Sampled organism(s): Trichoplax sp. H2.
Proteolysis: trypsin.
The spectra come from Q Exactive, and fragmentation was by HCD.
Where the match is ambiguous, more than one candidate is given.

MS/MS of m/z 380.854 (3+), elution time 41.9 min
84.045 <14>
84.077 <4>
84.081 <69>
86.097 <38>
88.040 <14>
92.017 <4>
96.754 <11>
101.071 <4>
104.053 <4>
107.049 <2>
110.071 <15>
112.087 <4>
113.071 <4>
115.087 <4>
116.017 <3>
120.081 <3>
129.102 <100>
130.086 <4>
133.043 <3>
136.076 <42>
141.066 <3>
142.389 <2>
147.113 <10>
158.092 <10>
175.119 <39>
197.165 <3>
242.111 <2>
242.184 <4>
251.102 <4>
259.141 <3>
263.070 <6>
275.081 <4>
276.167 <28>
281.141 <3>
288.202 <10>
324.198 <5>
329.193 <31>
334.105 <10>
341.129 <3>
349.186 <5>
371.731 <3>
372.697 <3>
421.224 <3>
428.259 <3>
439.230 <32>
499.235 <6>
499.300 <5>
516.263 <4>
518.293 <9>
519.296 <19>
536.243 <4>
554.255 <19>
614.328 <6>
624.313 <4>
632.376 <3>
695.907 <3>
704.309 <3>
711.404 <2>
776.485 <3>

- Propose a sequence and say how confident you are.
  * KLC(+57.02)NADYTR [confident]

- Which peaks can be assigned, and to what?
  84.081 is imm. K-NH3; 86.097 is imm. L/I; 88.040 is imm. D; 112.087 is imm. R-NH3; 133.043 is imm. C(cam); 136.076 is imm. Y; 158.092 is y1-NH3; 175.119 is y1; 242.184 is b2; 259.141 is y2-NH3; 276.167 is y2; 421.224 is y3-H2O; 439.230 is y3; 499.235 is b4-NH3; 516.263 is b4; 536.243 is y4-H2O; 554.255 is y4